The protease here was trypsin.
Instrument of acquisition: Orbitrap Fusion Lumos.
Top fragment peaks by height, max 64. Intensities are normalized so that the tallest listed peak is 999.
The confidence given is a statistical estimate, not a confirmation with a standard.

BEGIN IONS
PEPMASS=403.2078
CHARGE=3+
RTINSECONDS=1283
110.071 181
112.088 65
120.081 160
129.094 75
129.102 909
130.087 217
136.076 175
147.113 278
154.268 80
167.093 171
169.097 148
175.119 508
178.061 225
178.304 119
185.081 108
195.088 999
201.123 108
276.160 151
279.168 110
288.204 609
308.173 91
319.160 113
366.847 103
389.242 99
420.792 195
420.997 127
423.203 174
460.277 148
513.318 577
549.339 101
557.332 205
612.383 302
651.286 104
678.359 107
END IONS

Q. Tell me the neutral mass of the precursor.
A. The value is 1206.602 Da, the product of (m/z − 1.00728) and 3.

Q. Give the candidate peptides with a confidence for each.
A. GHLDNNPALEK [0.99]

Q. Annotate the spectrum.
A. 110.071 (H immonium); 129.102 (y1-H2O); 130.087 (y1-NH3); 147.113 (y1); 167.093 (a2); 195.088 (b2); 276.160 (y2); 279.168 (y5²⁺); 308.173 (b3); 389.242 (y3); 423.203 (b4); 460.277 (y4); 557.332 (y5); 651.286 (b6)

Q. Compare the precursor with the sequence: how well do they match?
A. Computed m/z 403.2070, giving +1.9 ppm error.

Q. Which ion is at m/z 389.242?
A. m/z 389.242 is labelled y3, which refers to the last 3 residues (LEK), charge 1+.

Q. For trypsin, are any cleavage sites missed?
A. There are none.

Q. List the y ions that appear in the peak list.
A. y1, y2, y3, y4 and y5.